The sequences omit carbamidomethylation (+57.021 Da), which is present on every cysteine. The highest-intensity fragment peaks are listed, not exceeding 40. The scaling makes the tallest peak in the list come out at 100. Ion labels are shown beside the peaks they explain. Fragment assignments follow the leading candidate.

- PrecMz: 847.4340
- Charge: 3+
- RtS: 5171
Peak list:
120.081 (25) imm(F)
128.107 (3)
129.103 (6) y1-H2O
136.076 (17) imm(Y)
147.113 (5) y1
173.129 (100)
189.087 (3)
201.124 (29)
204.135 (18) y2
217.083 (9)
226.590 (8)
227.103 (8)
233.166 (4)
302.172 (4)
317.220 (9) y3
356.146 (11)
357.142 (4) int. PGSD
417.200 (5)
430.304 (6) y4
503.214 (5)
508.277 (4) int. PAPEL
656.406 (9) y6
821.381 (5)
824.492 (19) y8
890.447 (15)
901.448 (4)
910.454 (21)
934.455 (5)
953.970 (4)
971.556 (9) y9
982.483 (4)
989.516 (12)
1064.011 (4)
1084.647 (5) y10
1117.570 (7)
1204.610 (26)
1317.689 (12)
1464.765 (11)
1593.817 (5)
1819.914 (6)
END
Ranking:
1. MSIASFYNPGSDSVIFPAPELIGK (fairly high, 90%)
Theoretical neutral mass: 2539.2669 Da; Matched intensity: 29%; Bond coverage: 8 of 23; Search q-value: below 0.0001; Species: Arabidopsis thaliana; Residues whose order the peaks leave open: M1-V14, P17-A18, P19-E20

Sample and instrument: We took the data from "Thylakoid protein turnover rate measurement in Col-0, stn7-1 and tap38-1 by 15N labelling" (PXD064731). In terms of species, the sample is from Arabidopsis thaliana. The study asks how state transitions affect thylakoid protein turnover in Arabidopsis. In vivo 15N labelling was used to measure turnover rates in wild type Col-0 and in stn7-1 and tap38-1 knockout mutants, which are locked in State I and State II respectively. Only two wild-type runs, at labelling time points T0 and T1, are present here. Sample details: strain: Col-0; genotype: wild type; treatment: 15N metabolic labelling. The peptides result from digestion with trypsin. Fragmentation by HCD; spectra measured on Orbitrap Exploris 240.